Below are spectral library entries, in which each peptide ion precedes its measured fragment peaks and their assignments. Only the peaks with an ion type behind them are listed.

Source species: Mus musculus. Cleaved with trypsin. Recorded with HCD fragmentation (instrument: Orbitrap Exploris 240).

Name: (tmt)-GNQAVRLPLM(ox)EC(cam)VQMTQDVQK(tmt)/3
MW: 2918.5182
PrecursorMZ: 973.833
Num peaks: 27
230.167 999 tag ion
287.188 99 b1
376.270 582 y1
401.228 126 b2
428.247 121 b6^2
487.299 130 y2-NH3
504.326 670 y2
529.285 116 b3
589.855 91 b9^2
600.321 248 b4
603.393 933 y3
699.387 183 b5
718.417 501 y4
829.449 161 y5-NH3
838.460 315 b6-NH3
846.473 322 y5
855.487 108 b6
921.467 104 b14^2
921.967 197 b14^2 13C
947.515 412 y6
951.541 472 b7-NH3
968.570 101 b7
1078.557 324 y7
1161.677 96 b9-NH3
1189.587 102 y8-NH3
1206.612 145 y8
1207.621 170 y8 13C
Confidence: 0.99